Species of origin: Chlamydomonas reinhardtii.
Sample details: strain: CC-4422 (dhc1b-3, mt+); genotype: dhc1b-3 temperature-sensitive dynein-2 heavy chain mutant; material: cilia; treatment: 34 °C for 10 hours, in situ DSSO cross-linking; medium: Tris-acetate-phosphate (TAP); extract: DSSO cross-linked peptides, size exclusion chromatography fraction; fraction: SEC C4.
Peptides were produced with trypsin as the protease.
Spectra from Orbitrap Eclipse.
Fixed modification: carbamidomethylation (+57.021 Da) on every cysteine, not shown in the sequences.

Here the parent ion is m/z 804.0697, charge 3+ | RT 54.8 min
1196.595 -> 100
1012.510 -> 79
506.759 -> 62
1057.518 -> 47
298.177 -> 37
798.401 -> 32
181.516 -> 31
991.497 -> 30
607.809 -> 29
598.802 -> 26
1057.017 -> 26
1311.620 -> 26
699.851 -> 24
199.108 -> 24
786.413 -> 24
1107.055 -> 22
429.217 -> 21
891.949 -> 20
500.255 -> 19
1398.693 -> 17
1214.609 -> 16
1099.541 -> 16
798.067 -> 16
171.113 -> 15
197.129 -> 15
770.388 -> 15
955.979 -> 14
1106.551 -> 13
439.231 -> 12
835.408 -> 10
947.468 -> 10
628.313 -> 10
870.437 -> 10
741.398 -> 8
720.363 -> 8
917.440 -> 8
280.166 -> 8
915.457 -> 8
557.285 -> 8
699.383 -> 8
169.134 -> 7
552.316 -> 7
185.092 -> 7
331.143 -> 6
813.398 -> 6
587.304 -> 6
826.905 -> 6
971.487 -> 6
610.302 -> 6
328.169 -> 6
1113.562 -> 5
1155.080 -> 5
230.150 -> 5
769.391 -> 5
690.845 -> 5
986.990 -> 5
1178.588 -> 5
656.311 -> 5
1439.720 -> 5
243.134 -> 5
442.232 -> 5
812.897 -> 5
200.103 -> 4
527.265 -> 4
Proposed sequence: TPVMAQLETKDPSPESFIYTR
Estimated confidence: confident
Modified residues: none; Molecular formula: C107H168N26O35S; Explained intensity: 93%; Bonds covered: 18 of 20; Organism: Chlamydomonas reinhardtii
Peaks accounted for:
1196.595 -> 100 [y10]
1012.510 -> 79 [y8]
506.759 -> 62 [y8^2+]
1057.518 -> 47 [y18^2+ 13C]
298.177 -> 37 [b3]
798.401 -> 32 [prec-17^3+]
181.516 -> 31 [n/a]
991.497 -> 30 [y17^2+]
607.809 -> 29 [b11^2+]
598.802 -> 26 [y10^2+]
1057.017 -> 26 [y18^2+]
1311.620 -> 26 [y11]
699.851 -> 24 [b13^2+]
199.108 -> 24 [b2]
786.413 -> 24 [y6]
1107.055 -> 22 [y19^2+ 13C]
429.217 -> 21 [b4]
891.949 -> 20 [y15^2+]
500.255 -> 19 [b5]
1398.693 -> 17 [b13]
1214.609 -> 16 [b11]
1099.541 -> 16 [y9]
798.067 -> 16 [prec-18^3+]
171.113 -> 15 [a2]
197.129 -> 15 [internal-PV]
770.388 -> 15 [y20^3+]
955.979 -> 14 [y16^2+]
1106.551 -> 13 [y19^2+]
439.231 -> 12 [y3]
835.408 -> 10 [y14^2+]
947.468 -> 10 [y16-17^2+]
628.313 -> 10 [b6]
870.437 -> 10 [b8]
741.398 -> 8 [b7]
720.363 -> 8 [y12^2+]
917.440 -> 8 [n/a]
280.166 -> 8 [b3-18]
915.457 -> 8 [y7]
557.285 -> 8 [n/a]
699.383 -> 8 [y5]
169.134 -> 7 [internal-PV-28]
552.316 -> 7 [y4]
185.092 -> 7 [internal-PS]
331.143 -> 6 [internal-MAQ]
813.398 -> 6 [b15^2+ 13C]
587.304 -> 6 [n/a]
826.905 -> 6 [n/a]
971.487 -> 6 [b9]
610.302 -> 6 [b6-18]
328.169 -> 6 [internal-PVM]
1113.562 -> 5 [n/a]
1155.080 -> 5 [y20^2+]
230.150 -> 5 [internal-TK]
769.391 -> 5 [y6-17]
690.845 -> 5 [b13-18^2+]
986.990 -> 5 [n/a]
1178.588 -> 5 [y10-18]
656.311 -> 5 [y11^2+]
1439.720 -> 5 [y12]
243.134 -> 5 [internal-LE]
442.232 -> 5 [internal-AQLE]
812.897 -> 5 [b15^2+]
200.103 -> 4 [internal-AQ]
527.265 -> 4 [internal-PVMAQ]